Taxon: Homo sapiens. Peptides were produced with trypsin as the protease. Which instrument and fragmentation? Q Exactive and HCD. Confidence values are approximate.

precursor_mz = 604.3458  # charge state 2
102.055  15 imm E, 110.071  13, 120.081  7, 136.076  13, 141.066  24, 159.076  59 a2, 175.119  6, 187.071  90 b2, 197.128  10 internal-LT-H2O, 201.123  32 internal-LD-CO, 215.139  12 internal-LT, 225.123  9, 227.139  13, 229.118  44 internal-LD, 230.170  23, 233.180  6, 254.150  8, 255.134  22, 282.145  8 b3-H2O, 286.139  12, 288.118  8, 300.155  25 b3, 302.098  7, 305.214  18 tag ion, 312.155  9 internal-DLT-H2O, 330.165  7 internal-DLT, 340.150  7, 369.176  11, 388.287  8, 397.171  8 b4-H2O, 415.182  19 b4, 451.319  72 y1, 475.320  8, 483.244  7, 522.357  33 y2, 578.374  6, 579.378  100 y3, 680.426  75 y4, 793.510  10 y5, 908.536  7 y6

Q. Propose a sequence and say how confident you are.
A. GELDLTGAK[TMTpro], probability 99%

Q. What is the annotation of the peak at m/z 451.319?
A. m/z 451.319 is identified as y1, representing the last residue (K), charge 1+.

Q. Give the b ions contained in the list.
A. b2, b3 and b4.

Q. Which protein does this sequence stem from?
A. General transcription factor IIF subunit 2 (GTF2F2, P13984), residues 5 to 13.